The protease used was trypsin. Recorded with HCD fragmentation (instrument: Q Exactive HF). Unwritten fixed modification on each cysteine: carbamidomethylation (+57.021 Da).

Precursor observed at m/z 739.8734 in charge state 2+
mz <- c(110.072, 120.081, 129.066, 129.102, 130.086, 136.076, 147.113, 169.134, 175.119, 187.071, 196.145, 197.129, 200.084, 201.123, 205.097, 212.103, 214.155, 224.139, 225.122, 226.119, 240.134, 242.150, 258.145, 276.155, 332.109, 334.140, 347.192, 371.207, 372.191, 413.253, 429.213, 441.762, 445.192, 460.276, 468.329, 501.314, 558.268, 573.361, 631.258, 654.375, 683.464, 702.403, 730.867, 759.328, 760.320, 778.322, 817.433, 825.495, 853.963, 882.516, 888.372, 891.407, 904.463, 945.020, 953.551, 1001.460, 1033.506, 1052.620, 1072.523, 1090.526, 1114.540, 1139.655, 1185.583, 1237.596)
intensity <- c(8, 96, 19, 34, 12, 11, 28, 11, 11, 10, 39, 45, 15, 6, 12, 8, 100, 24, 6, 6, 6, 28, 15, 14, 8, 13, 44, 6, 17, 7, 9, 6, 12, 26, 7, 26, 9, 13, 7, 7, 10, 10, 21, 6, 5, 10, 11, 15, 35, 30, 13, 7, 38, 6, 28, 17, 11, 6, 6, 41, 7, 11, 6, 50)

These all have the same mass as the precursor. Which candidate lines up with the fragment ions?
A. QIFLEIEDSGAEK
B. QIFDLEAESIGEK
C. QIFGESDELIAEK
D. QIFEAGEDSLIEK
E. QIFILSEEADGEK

The answer is C. Looking at matched b and y ions, we get 6 for A, 5 for B, 12 for C, 5 for D and 5 for E.

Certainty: 0.99
What each peak is:
m/z 120.081: imm. F
m/z 129.102: y1-H2O+
m/z 130.086: y1-NH3+
m/z 147.113: y1+
m/z 187.071: GE internal
m/z 205.097: FG internal
m/z 214.155: a2+
m/z 224.139: b2-H2O+
m/z 225.122: b2-NH3+
m/z 242.150: b2+
m/z 258.145: y2-H2O+
m/z 276.155: y2+
m/z 332.109: ESD internal
m/z 334.140: FGE internal
m/z 347.192: y3+
m/z 371.207: b3-H2O+
m/z 372.191: b3-NH3+
m/z 429.213: b4-NH3+
m/z 445.192: SDEL internal
m/z 460.276: y4+
m/z 573.361: y5+
m/z 702.403: y6+
m/z 730.867: precursor-H2O++
m/z 759.328: b7-H2O+
m/z 760.320: b7-NH3+
m/z 817.433: y7+
m/z 888.372: b8-H2O+
m/z 904.463: y8+
m/z 1001.460: b9-H2O+
m/z 1033.506: y9+
m/z 1072.523: y10-H2O+
m/z 1090.526: y10+
m/z 1114.540: b10-H2O+
m/z 1185.583: b11-H2O+
m/z 1237.596: y11+